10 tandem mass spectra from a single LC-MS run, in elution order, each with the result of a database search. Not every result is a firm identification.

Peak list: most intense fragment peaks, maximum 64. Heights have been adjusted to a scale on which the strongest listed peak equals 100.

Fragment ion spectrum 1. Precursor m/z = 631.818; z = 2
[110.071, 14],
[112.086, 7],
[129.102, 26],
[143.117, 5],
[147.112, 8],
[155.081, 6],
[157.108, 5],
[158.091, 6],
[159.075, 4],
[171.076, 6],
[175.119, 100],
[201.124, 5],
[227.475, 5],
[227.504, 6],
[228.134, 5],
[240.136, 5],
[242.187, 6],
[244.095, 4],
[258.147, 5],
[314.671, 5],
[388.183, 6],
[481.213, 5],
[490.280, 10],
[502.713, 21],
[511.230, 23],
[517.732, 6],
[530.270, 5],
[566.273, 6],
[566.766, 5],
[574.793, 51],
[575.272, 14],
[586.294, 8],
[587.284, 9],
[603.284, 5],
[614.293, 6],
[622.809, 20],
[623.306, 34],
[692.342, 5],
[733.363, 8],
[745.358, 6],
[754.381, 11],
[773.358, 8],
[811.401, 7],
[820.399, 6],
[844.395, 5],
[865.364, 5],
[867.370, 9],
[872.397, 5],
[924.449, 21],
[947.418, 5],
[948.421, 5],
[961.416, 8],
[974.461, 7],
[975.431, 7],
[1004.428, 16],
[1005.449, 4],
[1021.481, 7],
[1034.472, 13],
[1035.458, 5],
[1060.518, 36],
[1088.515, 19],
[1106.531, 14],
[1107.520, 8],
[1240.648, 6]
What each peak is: y1 = 175.119 | y4 = 490.280 | y6 = 733.363 | y8^2+ = 511.230 | y9^2+ = 575.272 | b2 = 242.187 | b4 = 530.270 | b6 = 773.358 | b8 = 975.431 | b9 = 1088.515 | y1-H2O = 157.108 | y1-NH3 = 158.091 | y7-NH3 = 867.370 | y8-NH3 = 1004.428 | y8-NH3^2+ = 502.713 | y9-H2O^2+ = 566.273 | y9-NH3^2+ = 566.766 | a6 = 745.358 | a9 = 1060.518 | precursor-H2O^2+ = 622.809 | precursor-NH3^2+ = 623.306 | immonium H = 110.071 | immonium R-NH3 = 112.086
What it could be: {"LKHENEMALR with a sodium ion in place of a proton (+21.982 Da) (unlocalised)": "90%"}

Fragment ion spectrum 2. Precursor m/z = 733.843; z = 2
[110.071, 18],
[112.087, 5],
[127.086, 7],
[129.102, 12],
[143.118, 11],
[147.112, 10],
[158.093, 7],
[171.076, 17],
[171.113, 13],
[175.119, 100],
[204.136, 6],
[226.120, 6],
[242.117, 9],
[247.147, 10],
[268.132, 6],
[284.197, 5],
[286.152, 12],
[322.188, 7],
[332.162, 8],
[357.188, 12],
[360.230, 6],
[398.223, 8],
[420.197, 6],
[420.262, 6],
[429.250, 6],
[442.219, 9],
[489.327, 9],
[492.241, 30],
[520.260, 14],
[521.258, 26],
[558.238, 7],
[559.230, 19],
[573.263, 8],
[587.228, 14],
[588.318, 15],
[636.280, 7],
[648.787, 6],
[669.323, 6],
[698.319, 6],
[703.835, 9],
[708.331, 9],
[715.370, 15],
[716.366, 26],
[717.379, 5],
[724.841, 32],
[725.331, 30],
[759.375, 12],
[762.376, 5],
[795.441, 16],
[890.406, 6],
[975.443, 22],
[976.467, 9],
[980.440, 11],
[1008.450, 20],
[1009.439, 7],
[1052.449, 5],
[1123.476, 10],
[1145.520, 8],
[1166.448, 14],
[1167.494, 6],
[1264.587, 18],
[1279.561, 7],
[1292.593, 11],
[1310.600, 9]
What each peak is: y1 = 175.119 | y2 = 322.188 | y5 = 759.375 | y7 = 975.443 | y10^2+ = 648.787 | y11^2+ = 698.319 | b2 = 171.113 | b3 = 284.197 | b5 = 492.241 | b7 = 708.331 | b9 = 1008.450 | b10 = 1145.520 | b10^2+ = 573.263 | y1-NH3 = 158.093 | y3-NH3 = 442.219 | y9-NH3 = 1166.448 | y10-NH3 = 1279.561 | a2 = 143.118 | precursor-H2O^2+ = 724.841 | precursor-NH3^2+ = 725.331 | immonium H = 110.071 | immonium R-NH3 = 112.087
What it could be: {"AVIADSEYHHFR, carrying a sodium ion in place of a proton (+21.982 Da) at an undetermined site": "90%"}

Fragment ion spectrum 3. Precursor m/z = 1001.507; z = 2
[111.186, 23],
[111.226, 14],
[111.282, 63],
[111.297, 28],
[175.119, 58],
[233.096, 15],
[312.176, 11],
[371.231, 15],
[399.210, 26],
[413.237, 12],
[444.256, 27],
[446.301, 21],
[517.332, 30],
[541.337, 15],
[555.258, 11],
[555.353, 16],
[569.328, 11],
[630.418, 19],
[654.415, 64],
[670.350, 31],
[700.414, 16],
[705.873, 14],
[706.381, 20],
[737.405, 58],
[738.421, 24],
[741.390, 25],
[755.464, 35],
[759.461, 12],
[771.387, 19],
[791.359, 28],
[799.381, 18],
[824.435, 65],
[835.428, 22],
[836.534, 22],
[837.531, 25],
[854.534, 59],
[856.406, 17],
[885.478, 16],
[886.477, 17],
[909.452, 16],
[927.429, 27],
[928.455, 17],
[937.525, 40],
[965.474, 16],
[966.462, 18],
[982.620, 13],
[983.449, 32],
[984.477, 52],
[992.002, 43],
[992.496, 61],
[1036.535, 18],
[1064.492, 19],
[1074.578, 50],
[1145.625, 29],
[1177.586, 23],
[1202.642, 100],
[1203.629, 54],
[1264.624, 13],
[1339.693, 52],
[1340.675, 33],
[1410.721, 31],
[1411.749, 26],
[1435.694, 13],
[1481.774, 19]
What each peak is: y1 = 175.119 | y2 = 312.176 | y3 = 399.210 | y6 = 737.405 | y7 = 824.435 | y8 = 937.525 | y9 = 1074.578 | y10 = 1145.625 | y11 = 1202.642 | y12 = 1339.693 | y12^2+ = 670.350 | y13 = 1410.721 | y13^2+ = 705.873 | y14 = 1481.774 | y14^2+ = 741.390 | y16^2+ = 835.428 | b2 = 233.096 | b8 = 799.381 | b9 = 856.406 | b10 = 927.429 | b11 = 1064.492 | b12 = 1177.586 | b13 = 1264.624 | a8 = 771.387 | precursor-H2O^2+ = 992.002 | precursor-NH3^2+ = 992.496
What it could be: {"MTVSTAAHGAHLSPQLSHR as its M+1 isotope": "99%"}
Explained intensity: 48%

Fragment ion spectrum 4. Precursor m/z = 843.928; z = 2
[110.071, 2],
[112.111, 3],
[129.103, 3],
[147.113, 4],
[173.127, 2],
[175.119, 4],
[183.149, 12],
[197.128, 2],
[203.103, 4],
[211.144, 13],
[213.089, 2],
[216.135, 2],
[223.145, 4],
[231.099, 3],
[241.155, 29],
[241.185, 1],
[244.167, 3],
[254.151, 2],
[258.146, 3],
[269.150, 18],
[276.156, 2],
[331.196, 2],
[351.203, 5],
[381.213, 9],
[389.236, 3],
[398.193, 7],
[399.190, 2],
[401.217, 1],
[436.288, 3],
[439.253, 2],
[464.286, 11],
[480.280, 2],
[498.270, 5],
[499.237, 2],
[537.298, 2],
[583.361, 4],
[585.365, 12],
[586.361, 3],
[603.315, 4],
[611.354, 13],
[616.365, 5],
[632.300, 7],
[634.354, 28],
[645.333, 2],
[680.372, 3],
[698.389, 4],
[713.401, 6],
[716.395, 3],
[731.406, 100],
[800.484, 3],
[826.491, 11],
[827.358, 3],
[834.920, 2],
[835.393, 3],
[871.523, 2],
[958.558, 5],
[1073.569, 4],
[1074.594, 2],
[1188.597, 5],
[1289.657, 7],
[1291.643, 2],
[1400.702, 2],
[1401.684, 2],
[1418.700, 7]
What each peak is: y1 = 147.113 | y2 = 276.156 | y3 = 389.236 | y5 = 585.365 | y7 = 800.484 | y8 = 871.523 | y9 = 958.558 | y10^2+ = 537.298 | y11 = 1188.597 | y12 = 1289.657 | y12^2+ = 645.333 | y13 = 1418.700 | b2 = 269.150 | b3 = 398.193 | b4 = 499.237 | y1-H2O = 129.103 | y2-H2O = 258.146 | y13-H2O = 1400.702 | y13-NH3 = 1401.684 | a2 = 241.155 | precursor-H2O^2+ = 834.920 | int(PVLE) = 439.253
What it could be: {"[Delta:H(2)C(2)]-ELETDDSASKPVLEK": "85%"}
Explained intensity: 29%

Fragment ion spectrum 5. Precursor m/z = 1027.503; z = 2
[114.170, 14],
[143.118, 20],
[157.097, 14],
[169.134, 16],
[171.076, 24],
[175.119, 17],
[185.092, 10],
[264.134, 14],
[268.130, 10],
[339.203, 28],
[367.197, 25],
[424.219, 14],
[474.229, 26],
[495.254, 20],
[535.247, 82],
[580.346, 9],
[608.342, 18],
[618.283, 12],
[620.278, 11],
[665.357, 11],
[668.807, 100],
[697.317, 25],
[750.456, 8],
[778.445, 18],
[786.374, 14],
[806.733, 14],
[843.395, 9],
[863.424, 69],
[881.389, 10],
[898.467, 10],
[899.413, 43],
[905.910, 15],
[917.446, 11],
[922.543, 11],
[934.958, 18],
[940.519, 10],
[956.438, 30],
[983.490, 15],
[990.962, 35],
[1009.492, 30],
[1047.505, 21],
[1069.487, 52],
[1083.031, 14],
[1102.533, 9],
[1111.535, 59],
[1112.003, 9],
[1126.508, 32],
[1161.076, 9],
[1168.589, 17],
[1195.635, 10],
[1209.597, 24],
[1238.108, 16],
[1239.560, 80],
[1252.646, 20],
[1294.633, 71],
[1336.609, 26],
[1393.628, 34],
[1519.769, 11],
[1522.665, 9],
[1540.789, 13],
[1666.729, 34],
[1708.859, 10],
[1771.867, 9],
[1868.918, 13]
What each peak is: y1 = 175.119 | y15 = 1771.867 | y16 = 1868.918 | y16^2+ = 934.958 | y17^2+ = 983.490 | b2 = 185.092 | b3-H2O = 264.134 | a2 = 157.097
What it could be: {"SPPGPHYETTQQLEALER as its M+1 isotope": "35%", "GQPVGGLRFEGGHGPSGAAM[Oxidation]R": "20%"}

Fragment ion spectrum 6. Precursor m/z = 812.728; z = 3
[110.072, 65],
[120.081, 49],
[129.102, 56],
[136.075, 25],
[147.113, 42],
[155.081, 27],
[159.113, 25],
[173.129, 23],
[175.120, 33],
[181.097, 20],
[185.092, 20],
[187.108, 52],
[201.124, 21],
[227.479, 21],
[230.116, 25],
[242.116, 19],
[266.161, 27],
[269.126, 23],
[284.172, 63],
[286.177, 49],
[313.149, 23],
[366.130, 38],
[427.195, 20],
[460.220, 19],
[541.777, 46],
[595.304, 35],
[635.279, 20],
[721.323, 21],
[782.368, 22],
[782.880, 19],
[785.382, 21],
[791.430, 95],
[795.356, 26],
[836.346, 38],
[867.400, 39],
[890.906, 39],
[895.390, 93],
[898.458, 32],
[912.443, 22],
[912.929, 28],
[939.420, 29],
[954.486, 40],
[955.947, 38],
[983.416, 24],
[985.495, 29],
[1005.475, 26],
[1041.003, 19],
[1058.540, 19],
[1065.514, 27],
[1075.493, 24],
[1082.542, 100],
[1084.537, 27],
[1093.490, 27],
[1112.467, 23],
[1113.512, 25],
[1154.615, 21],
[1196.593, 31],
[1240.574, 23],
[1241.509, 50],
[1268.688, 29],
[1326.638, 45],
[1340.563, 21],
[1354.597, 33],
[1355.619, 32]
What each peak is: nothing assigned
What it could be: unidentified

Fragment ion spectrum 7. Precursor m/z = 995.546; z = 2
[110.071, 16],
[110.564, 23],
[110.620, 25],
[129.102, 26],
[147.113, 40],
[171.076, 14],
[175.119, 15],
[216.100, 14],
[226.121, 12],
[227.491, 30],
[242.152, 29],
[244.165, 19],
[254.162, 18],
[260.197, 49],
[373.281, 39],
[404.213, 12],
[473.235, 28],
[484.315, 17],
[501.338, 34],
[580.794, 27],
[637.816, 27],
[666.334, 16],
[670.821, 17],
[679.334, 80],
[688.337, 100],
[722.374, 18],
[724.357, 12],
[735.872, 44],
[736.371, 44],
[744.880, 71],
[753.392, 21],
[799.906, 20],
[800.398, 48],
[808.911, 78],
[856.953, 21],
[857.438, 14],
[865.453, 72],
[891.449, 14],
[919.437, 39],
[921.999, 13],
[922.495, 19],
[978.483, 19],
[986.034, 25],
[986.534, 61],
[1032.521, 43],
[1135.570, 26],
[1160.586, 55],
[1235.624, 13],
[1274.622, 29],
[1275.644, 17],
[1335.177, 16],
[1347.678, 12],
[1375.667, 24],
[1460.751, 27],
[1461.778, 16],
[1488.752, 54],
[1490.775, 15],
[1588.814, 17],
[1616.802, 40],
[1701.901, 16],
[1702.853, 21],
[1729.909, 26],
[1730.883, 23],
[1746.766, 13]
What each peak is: y1 = 147.113 | y2 = 260.197 | y3 = 373.281 | y4 = 501.338 | b2 = 254.162 | b11 = 919.437 | b12 = 1032.521 | b13 = 1160.586 | b13^2+ = 580.794 | b14 = 1274.622 | b14^2+ = 637.816 | b15 = 1375.667 | b15^2+ = 688.337 | b16 = 1488.752 | b16^2+ = 744.880 | b17 = 1616.802 | b17^2+ = 808.911 | b18 = 1729.909 | b18^2+ = 865.453 | b19^2+ = 921.999 | y1-H2O = 129.102 | y4-NH3 = 484.315 | b15-H2O^2+ = 679.334 | b16-H2O^2+ = 735.872 | b16-NH3^2+ = 736.371 | b17-H2O^2+ = 799.906 | b17-NH3^2+ = 800.398 | a15 = 1347.678 | a16 = 1460.751 | a17 = 1588.814 | a18 = 1701.901 | precursor-H2O^2+ = 986.034 | precursor-NH3^2+ = 986.534 | int(NT) = 216.100 | int(LQ) = 242.152 | b19^2+ isotope = 922.495
What it could be: {"RPPGGPGGGGELQNTLQLIK as its M+1 isotope": "99%"}
Explained intensity: 73%

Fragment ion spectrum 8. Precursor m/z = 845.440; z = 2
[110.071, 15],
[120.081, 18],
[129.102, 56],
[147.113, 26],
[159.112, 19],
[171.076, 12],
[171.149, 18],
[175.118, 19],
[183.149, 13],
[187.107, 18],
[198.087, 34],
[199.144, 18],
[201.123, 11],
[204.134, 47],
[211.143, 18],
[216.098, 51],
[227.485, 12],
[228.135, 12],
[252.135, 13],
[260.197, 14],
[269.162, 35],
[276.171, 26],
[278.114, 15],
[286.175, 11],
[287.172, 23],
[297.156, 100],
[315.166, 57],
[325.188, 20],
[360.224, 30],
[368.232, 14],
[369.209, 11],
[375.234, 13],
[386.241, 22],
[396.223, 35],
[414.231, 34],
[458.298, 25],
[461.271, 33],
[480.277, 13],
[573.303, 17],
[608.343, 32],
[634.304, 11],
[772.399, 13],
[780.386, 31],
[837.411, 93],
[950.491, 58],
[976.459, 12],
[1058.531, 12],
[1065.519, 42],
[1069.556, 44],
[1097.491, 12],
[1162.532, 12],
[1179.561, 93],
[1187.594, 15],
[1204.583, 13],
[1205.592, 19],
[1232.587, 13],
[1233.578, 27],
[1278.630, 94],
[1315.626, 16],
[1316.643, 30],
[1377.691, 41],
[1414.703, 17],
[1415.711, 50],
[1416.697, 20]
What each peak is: y1 = 147.113 | y2 = 260.197 | y4 = 458.298 | y11 = 1315.626 | y12 = 1414.703 | b2 = 276.171 | b3 = 375.234 | b10 = 1232.587 | b13^2+ = 772.399 | y1-H2O = 129.102 | a10 = 1204.583 | immonium F = 120.081
What it could be: {"FKVEESYDLVPTLK with a sodium ion in place of a proton (+21.982 Da) (unlocalised)": "40%"}

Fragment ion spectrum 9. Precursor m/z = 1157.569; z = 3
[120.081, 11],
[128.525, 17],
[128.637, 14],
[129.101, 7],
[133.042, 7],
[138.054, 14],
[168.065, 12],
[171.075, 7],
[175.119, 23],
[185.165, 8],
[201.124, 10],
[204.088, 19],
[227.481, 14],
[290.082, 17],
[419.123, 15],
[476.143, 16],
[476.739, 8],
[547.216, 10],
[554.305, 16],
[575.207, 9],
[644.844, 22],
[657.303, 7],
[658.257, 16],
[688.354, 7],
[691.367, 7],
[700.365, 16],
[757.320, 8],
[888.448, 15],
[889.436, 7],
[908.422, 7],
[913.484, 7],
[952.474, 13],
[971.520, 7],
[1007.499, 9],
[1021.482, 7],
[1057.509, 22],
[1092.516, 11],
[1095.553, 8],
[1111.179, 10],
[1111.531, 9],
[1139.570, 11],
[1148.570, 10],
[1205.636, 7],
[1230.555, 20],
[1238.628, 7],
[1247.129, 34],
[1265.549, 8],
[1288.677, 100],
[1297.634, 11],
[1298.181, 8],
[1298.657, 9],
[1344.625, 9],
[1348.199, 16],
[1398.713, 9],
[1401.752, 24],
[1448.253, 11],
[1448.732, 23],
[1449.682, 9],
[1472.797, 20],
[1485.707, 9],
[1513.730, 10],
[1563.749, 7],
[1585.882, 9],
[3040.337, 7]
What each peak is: y1 = 175.119 | y4 = 554.305 | y5 = 691.367 | y8 = 1007.499 | y11 = 1288.677 | y11^2+ = 644.844 | y12 = 1401.752 | y13 = 1472.797 | y14 = 1585.882 | y23^2+ = 1247.129 | y25^2+ = 1348.199 | y27^2+ = 1448.253 | b2 = 290.082 | b3 = 419.123 | b4 = 476.143 | b5 = 575.207 | y7-H2O = 888.448 | y7-NH3 = 889.436 | y23-NH3^2+ = 1238.628 | b6-H2O = 658.257 | b7-H2O = 757.320 | b28-H2O^2+ = 1449.682 | a1 = 133.042 | a5 = 547.216 | int(VT) = 201.124
What it could be: {"C[Carbamidomethyl]EEGVTVTTPSLSGTDSYLALPALTNTHHELR as its M+1 isotope": "90%"}
Explained intensity: 51%

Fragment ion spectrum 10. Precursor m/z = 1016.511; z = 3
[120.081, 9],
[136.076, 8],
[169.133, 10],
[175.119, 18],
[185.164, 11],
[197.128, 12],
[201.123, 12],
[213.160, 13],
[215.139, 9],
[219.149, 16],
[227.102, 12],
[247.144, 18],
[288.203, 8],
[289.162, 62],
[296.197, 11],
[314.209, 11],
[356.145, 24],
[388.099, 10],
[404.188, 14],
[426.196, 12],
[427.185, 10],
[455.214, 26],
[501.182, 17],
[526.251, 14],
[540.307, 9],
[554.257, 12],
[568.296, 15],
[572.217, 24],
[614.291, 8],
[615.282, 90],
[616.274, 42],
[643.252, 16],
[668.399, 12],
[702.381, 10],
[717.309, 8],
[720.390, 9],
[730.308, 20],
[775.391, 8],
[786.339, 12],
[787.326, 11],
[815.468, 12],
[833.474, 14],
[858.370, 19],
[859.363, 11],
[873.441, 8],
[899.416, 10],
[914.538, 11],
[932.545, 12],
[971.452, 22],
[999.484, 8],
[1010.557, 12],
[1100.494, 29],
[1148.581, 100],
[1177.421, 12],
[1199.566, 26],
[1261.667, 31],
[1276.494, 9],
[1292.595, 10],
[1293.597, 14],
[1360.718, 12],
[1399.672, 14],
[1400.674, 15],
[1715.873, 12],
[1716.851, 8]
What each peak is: y1 = 175.119 | y2 = 289.162 | y3 = 404.188 | y5 = 615.282 | y6 = 730.308 | y7 = 858.370 | y8 = 971.452 | y9 = 1100.494 | y10 = 1199.566 | y12 = 1399.672 | b2 = 213.160 | b3 = 314.209 | b8 = 833.474 | b9 = 932.545 | b3-H2O = 296.197 | b7-H2O = 668.399 | b8-H2O = 815.468 | b9-H2O = 914.538 | a2 = 185.164 | int(PVND) = 426.196 | int(PVNDQ) = 554.257 | immonium F = 120.081 | immonium Y = 136.076 | y12 isotope = 1400.674
What it could be: {"IVTLTSAFVPVNDQYSIVELQDPNN[Deamidated]NR": "95%"}
Explained intensity: 43%

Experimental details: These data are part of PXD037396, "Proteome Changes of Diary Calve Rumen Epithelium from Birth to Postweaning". The material is from Bos taurus. The proteins had been digested by trypsin. Fragmentation by HCD; spectra measured on Q Exactive HF.